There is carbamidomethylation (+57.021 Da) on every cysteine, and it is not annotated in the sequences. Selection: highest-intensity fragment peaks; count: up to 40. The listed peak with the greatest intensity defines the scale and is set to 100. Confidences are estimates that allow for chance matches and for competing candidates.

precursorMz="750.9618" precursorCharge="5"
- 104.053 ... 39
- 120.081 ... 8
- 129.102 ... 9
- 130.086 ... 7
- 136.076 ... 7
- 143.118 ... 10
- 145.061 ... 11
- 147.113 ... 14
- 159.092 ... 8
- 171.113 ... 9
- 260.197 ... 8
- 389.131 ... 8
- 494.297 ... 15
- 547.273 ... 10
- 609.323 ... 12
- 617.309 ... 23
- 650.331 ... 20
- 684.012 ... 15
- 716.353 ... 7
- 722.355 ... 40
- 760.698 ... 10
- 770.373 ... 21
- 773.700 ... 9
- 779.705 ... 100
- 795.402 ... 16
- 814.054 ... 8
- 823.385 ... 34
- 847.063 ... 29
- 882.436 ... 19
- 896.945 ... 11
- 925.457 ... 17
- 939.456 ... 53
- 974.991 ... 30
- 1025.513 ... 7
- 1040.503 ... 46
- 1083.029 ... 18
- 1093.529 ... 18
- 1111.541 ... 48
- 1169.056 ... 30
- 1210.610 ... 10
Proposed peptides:
- GDRAGVLAGHDNRVSCLGVTDDGM[+15.9949]AVATGSWDSFLK (prob. 90%)
PTMs: oxidation on M24; Theoretical neutral mass: 3749.7526 Da; Explained intensity: 46%; Organism: Homo sapiens; Precursor neutral mass: 3749.773 Da
Peak identities: 939.456 = y8 | 1111.541 = y10 | 1040.503 = y9 | 104.053 = imm. M | 882.436 = y7 | 1093.529 = y10-H2O | 795.402 = y6 | 494.297 = y4 | 147.113 = y1 | 609.323 = y5 | 145.061 = a2 | 547.273 = y10-H2O(2+) | 1210.610 = y11 | 143.118 = LG-CO internal | 129.102 = y1-H2O | 171.113 = LG internal | 120.081 = imm. F | 389.131 = TDDG internal | 260.197 = y2 | 159.092 = imm. W | 130.086 = y1-NH3

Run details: The sample under study is from Homo sapiens. Recorded for this sample: material: brain; extract: sarkosyl-insoluble fraction; clinical group: Parkinson's disease; method: label-free LC-MS/MS, Q Exactive Plus. The protease here was trypsin. Fragmentation method: HCD.